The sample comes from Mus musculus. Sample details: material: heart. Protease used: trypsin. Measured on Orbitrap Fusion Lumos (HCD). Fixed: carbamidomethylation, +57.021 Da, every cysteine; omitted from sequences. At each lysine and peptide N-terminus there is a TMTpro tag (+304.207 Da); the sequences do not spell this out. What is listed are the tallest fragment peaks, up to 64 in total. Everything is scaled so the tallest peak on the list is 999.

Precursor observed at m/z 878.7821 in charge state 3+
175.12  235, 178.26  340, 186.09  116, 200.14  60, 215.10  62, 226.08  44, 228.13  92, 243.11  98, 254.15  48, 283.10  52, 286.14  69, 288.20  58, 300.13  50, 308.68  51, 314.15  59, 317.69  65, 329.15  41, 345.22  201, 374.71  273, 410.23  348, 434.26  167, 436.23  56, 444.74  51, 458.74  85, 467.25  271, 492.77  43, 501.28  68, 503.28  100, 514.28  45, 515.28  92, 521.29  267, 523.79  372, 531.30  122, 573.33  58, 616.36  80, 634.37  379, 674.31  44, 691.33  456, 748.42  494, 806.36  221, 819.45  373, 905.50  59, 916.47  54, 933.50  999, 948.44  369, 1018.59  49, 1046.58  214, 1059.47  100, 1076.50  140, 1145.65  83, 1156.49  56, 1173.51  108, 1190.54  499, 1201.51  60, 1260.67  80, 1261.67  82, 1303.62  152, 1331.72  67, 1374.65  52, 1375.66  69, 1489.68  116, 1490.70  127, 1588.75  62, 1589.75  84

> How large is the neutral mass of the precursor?
M = (m/z − 1.00728) × 3 = 2633.324 Da.

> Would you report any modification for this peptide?
Nope.

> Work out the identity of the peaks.
175.12 y1+
186.09 internal-NA
200.14 internal-LN-CO
215.10 internal-VD
228.13 internal-LN
243.11 internal-NQ
286.14 internal-VDA
288.20 y2+
300.13 internal-NAN
314.15 internal-NQA
345.22 y3+
434.26 b1+
503.28 b2-H2O+
514.28 y4-NH3+
521.29 b2+
531.30 y4+
616.36 b3-H2O+
634.37 b3+
674.31 y5-NH3+
691.33 y5+
748.42 b4+
806.36 y6+
819.45 b5+
905.50 a6+
916.47 b6-NH3+
933.50 b6+
948.44 y8+
1018.59 a7+
1046.58 b7+
1059.47 y9-NH3+
1076.50 y9+
1145.65 b8+
1173.51 y10-NH3+
1190.54 y10+
1260.67 b9+
1261.67 b9+ M+1
1303.62 y11+
1331.72 b10+
1374.65 y12+
1375.66 y12+ M+1
1489.68 y13+
1490.70 y13+ M+1
1588.75 y14+
1589.75 y14+ M+1

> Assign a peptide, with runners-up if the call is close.
ESLNANIVDAINQAADCWGIR
How sure: near certain

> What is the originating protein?
Stomatin-like protein 2, mitochondrial (Stoml2, Q99JB2), residues 151 to 171.

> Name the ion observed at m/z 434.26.
Peak m/z 434.26 -> b1+: the first residue (E), charge 1+.

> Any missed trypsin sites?
No missed sites.